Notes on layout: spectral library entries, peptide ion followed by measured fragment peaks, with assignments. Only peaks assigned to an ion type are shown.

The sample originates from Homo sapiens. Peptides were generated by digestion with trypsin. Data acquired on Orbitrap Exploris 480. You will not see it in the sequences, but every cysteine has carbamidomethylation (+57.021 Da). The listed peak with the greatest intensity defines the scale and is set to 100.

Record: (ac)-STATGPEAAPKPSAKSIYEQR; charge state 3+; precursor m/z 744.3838
> 145.0975 ... 4 internal TA-CO
> 173.0924 ... 5 internal TA
> 213.0870 ... 37 b2-H2O
> 226.1553 ... 11 internal PK
> 227.1020 ... 4 internal PE
> 231.0973 ... 9 b2
> 238.1195 ... 4 internal TGP-H2O
> 256.1294 ... 7 internal TGP
> 274.1400 ... 8 a3
> 284.1244 ... 34 b3-H2O
> 298.1401 ... 5 internal PEA
> 302.1349 ... 37 b3
> 303.1784 ... 9 y2
> 369.1781 ... 4 internal PEAA
> 385.1716 ... 15 b4-H2O
> 403.1826 ... 19 b4
> 442.1936 ... 22 b5-H2O
> 589.8127 ... 16 y10 2+
> 595.2828 ... 5 y4
> 644.0067 ... 17 y18 3+
> 667.6863 ... 8 y19 3+
> 668.0200 ... 11 y19 3+ 13C
> 701.3718 ... 9 y20 3+
> 702.3862 ... 30 y12 2+
> 737.9072 ... 21 y13 2+
> 738.7127 ... 24 parent-NH3 3+
> 773.4248 ... 19 y14 2+
> 795.4012 ... 11 y6
> 837.9468 ... 5 y15 2+
> 886.4728 ... 78 y16 2+
> 906.4760 ... 4 y7-NH3
> 914.9835 ... 100 y17 2+
> 965.5059 ... 78 y18 2+
> 1001.0251 ... 15 y19 2+
> 1178.6178 ... 18 y10
> 1403.7689 ... 16 y12
Match confidence: high